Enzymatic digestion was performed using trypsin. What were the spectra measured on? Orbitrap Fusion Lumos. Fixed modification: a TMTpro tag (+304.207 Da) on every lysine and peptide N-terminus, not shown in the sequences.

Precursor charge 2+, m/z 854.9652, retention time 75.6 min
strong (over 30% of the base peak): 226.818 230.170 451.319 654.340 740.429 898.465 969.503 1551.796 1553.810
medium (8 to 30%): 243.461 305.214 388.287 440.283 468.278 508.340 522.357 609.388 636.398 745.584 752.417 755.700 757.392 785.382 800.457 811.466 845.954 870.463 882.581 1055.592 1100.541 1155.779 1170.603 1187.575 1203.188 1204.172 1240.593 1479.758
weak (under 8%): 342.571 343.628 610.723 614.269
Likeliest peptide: YADMLAMSAK
Posterior probability: 99%
Calculated mass: 1707.9185 Da
Bonds covered: 8 of 9
Neutral mass: 1707.916 Da
Residues whose order the peaks leave open: A2-D3
What each peak is:
cleaved tag 305.214
a1 440.283
y1 451.319
b1 468.278
y2 522.357
y3 609.388
b3 654.340
y4 740.429
a4 757.392
b4 785.382
y5 811.466
parent-H2O++ 845.954
b5 898.465
b6 969.503
y7 1055.592
b7 1100.541
b8 1187.575
b9-H2O 1240.593